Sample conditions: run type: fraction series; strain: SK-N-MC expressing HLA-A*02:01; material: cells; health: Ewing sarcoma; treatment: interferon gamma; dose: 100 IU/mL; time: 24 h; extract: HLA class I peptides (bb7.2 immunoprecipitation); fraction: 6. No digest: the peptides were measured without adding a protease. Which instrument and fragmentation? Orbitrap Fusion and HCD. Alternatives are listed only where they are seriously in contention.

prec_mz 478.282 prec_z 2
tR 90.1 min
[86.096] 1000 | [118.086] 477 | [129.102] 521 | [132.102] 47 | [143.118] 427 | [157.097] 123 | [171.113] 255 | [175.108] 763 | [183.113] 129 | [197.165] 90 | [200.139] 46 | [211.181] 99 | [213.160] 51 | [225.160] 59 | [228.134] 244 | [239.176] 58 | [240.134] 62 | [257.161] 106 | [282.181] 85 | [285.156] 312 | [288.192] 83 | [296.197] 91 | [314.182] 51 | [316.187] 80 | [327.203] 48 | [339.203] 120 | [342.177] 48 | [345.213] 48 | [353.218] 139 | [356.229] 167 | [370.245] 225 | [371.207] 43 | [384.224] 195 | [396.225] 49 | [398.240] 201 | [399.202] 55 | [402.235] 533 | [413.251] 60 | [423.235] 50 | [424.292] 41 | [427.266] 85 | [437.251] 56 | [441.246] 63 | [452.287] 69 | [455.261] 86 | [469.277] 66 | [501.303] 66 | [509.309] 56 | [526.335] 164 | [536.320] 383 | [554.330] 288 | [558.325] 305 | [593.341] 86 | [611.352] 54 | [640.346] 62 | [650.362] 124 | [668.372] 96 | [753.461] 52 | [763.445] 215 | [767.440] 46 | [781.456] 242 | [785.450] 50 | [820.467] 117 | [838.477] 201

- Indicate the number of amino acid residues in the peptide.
  Length: 12 residues.

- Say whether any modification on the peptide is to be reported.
  No, there is none to report.

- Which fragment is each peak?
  {"118.086": "y1", "175.108": "y2", "288.192": "y3", "345.213": "y4", "402.235": "y5", "501.303": "y6", "558.325": "y7", "785.450": "y10", "171.113": "b2", "228.134": "b3", "285.156": "b4", "398.240": "b5", "455.261": "b6", "554.330": "b7", "611.352": "b8", "668.372": "b9", "781.456": "b10", "838.477": "b11", "157.097": "y2-H2O", "327.203": "y4-H2O", "437.251": "b6-H2O", "536.320": "b7-H2O", "593.341": "b8-H2O", "650.362": "b9-H2O", "763.445": "b10-H2O", "820.467": "b11-H2O", "143.118": "a2", "200.139": "a3", "257.161": "a4", "370.245": "a5", "427.266": "a6", "526.335": "a7", "753.461": "a10", "469.277": "precursor-H2O²⁺", "86.096": "immonium L/I"}

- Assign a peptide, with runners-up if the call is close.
  GLGGLGVGGLGV
Probability correct: 0.99

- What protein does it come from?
  Elastin (ELN, P15502), residues 708 to 719.